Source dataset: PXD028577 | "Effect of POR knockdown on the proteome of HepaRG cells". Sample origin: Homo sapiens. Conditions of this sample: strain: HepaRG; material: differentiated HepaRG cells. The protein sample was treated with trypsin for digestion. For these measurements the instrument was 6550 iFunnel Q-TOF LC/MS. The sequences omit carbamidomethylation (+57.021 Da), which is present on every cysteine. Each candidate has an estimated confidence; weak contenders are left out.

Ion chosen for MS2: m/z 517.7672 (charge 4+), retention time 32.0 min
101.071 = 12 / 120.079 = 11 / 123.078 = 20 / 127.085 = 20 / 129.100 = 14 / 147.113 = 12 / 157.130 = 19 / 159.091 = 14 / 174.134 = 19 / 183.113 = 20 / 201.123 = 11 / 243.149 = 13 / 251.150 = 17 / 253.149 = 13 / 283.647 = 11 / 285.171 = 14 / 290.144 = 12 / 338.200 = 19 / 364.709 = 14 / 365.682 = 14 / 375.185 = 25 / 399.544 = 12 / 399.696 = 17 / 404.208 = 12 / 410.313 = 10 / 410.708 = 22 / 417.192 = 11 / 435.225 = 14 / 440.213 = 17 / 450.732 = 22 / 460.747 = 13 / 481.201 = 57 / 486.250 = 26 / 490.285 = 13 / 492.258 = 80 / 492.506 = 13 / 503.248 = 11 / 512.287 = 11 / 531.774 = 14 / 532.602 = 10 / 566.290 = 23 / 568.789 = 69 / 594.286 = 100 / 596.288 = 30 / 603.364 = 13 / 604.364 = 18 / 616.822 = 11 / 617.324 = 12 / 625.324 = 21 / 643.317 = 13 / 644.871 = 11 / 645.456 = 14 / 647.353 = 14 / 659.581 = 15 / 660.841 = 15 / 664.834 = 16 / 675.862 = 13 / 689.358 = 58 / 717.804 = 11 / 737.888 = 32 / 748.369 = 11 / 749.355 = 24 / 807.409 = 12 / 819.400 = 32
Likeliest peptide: HLDDLPGALSELSDLHAHK
Confidence: very strong
Other contenders: none in contention
Chemical formula: C90H142N26O30
Theoretical neutral mass: 2067.0385 Da
Error: +0.6 ppm
Taxon: Bos taurus
Measured neutral mass: 2067.040 Da
Residues the ladder does not order: H1-L2, S10-E11, S13-H18
Peak identities:
y1+	147.113
LS-H2O internal	183.113
LS internal	201.123
b2+	251.150
b7-H2O++	365.682
y7++	404.208
y8++	460.747
b4+	481.201
y14+++	492.258
a5+	566.290
y10++	568.789
b5+	594.286
y11-NH3++	616.822
y11-NH3++ M+1	617.324
y11++	625.324
y12++	660.841
y13++	689.358
y14++	737.888
b7+	748.369
y7+	807.409
b8+	819.400